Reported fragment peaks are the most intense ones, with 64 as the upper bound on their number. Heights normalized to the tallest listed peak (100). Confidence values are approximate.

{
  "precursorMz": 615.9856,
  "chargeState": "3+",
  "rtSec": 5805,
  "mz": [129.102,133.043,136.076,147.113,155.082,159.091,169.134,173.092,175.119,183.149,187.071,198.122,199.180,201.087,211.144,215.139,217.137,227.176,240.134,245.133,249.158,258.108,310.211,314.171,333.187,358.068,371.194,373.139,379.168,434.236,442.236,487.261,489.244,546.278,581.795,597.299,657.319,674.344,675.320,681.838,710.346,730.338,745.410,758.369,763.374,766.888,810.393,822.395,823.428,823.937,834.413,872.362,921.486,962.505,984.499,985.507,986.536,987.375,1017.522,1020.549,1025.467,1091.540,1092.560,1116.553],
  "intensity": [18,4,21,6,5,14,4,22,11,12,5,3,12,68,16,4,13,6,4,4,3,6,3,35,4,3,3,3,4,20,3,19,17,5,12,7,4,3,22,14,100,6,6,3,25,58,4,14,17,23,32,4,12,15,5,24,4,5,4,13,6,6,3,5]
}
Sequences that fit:
1. AEILGEAAEKAFEGSPAR (prob. 0.99)
Molecular formula: C80H128N22O28; Mass error: +4.4 ppm; Intensity explained: 60%; Precursor neutral mass: 1844.935 Da
Fragment ions:
mz,ion
710.346,y14++
201.087,b2
766.888,y15++
314.171,b3
834.413,y8
763.374,y7
823.937,y16++ 13C
173.092,a2
487.261,y5
823.428,y16++
962.505,y9
681.838,y13++
199.180,int. IL-CO
581.795,y11++
175.119,y1
258.108,int. GEA
227.176,int. IL
1091.540,y10
187.071,int. GE
546.278,y10++
371.194,int. LGEA
758.369,y15-NH3++
Apparently also in the isolation window: KLLMMAGIDDC[Carbamidomethyl]YTSAR, charge 3, m/z 615.63; its peaks: y3 333.187, y4 434.236, y5 597.299, b7 745.410, y7 872.362

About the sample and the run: Sample: Homo sapiens. The peptides result from digestion with trypsin. Fragmentation method: HCD.